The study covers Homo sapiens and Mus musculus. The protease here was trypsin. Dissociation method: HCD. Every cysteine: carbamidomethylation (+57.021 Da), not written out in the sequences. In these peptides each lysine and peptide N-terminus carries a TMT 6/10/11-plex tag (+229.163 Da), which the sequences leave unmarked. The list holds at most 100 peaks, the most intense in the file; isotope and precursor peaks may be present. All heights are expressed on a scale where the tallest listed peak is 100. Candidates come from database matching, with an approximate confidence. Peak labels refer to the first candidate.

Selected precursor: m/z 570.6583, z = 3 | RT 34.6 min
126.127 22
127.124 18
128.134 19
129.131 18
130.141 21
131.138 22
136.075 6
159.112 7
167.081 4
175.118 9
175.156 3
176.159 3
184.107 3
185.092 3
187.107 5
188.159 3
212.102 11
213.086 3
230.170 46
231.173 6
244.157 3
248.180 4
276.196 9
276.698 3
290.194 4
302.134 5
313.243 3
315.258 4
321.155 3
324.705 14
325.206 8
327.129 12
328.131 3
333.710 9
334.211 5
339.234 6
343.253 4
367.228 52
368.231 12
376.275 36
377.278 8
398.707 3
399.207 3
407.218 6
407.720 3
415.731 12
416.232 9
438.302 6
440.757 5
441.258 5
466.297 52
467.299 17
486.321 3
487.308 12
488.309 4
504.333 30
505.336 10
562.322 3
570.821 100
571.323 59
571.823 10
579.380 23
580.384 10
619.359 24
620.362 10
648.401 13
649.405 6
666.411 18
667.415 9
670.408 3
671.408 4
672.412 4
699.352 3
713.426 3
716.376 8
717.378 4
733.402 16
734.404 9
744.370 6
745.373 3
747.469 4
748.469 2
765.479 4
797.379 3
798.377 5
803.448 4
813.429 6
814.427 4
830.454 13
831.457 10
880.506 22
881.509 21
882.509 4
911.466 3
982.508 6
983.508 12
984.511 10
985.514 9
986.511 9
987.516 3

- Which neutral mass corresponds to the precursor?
  Computed: 1708.953 Da. Method: (m/z − 1.00728) × 3.

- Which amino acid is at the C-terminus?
  K = lysine.

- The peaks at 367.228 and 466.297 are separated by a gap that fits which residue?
  Gap: 99.069 | Match: valine (V) | Residue mass: 99.068

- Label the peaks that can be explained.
  y1 +K 376.28
y2 +Q 504.33
y3 +D 619.36
y4 +N 733.40
y5 +P 830.45
y5++ 415.73
b1 +H 367.23
b2 +V 466.30
b3 +I 579.38
b3++ 290.19
b4 +S 666.41
b4++ 333.71
b5 +V 765.48
b6 +D 880.51
b6++ 440.76
y2-H2O 486.32
y2-NH3 487.31
y2-NH3++ 244.16
y4-NH3 716.38
y5-NH3 813.43
y5-NH3++ 407.22
b4-H2O 648.40
b4-H2O++ 324.71
b5-H2O 747.47
a1 339.23
a2 438.30
internal SV-CO 159.11
internal PN-CO 184.11
internal DP-CO 185.09
internal SV 187.11
internal PN 212.10
internal DP 213.09
internal SVD 302.13
internal DPN 327.13
intact tag 230.17
reporter ion 126.13
reporter ion 127.12
reporter ion 128.13
reporter ion 129.13
reporter ion 130.14
reporter ion 131.14
intact tag isotope 231.17
b4-H2O++ isotope 325.21
internal DPN isotope 328.13
b4++ isotope 334.21
b1 isotope 368.23
y1 isotope 377.28
y5-NH3++ isotope 407.72
y5++ isotope 416.23
b6++ isotope 441.26
b2 isotope 467.30
y2-NH3 isotope 488.31
y2 isotope 505.34
b3 isotope 580.38
y3 isotope 620.36
b4-H2O isotope 649.41
b4 isotope 667.42
y4-NH3 isotope 717.38
y4 isotope 734.40
b5-H2O isotope 748.47
y5-NH3 isotope 814.43
y5 isotope 831.46
b6 isotope 881.51
b6 2nd isotope 882.51

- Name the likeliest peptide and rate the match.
  HVISVDPNDQK, 0.99

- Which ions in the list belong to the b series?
  b1, b2, b3, b4, b5 and b6.

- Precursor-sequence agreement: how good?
  Theoretical m/z = 570.6577, thus error = +1.0 ppm.

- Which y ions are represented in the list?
  y1, y2, y3, y4 and y5.